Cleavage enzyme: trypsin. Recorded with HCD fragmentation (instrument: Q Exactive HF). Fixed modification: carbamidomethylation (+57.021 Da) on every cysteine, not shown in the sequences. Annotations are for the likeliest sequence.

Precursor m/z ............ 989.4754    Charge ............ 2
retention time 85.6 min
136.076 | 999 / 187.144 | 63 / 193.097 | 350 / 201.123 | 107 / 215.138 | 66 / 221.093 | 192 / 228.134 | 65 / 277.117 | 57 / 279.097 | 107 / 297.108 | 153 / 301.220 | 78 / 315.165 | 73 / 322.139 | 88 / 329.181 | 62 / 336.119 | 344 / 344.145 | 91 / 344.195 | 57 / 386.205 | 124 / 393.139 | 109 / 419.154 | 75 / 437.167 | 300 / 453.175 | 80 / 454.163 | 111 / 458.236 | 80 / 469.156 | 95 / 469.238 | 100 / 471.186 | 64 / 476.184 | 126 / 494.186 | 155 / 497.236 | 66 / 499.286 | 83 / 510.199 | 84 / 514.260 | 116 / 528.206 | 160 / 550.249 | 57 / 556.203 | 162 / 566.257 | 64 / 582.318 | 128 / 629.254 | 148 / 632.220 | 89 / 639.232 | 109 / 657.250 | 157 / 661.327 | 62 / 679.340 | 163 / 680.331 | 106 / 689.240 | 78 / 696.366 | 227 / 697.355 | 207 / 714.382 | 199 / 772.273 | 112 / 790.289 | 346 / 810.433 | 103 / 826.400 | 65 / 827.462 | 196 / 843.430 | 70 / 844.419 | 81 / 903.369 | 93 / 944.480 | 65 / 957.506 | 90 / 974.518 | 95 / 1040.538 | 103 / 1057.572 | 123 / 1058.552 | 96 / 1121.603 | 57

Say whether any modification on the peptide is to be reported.
No, there is none to report.

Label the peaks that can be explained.
- 297.108: y2+ +YD
- 469.156: y4+ +DG
- 632.220: y5+ +Y
- 689.240: y6+ +G
- 790.289: y7+ +T
- 903.369: y8+ +I
- 201.123: b2+ +IS
- 499.286: b5+ +LNA
- 714.382: b7+ +TN
- 827.462: b8+ +L
- 279.097: y2-H2O+
- 336.119: y3-H2O+
- 772.273: y7-H2O+
- 582.318: b6-H2O+
- 696.366: b7-H2O+
- 697.355: b7-NH3+
- 810.433: b8-NH3+
- 957.506: b9-NH3+
- 1057.572: b10-H2O+
- 1058.552: b10-NH3+
- 187.144: int(TI-CO)
- 193.097: int(GY-CO)
- 215.138: int(TI)
- 221.093: int(GY)
- 228.134: int(LN)
- 315.165: int(SLN)
- 322.139: int(TGY)
- 329.181: int(TNL)
- 386.205: int(SLNA)
- 393.139: int(GYDG)
- 437.167: int(TGYD)
- 136.076: Y immonium

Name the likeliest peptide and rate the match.
ISLNATNLFTITGYDGYD, 99%

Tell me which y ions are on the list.
y2, y4, y5, y6, y7 and y8.

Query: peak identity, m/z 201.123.
m/z 201.123, ion b2+, the first 2 residues (IS), charge 1+.

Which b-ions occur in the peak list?
b2, b5, b7 and b8.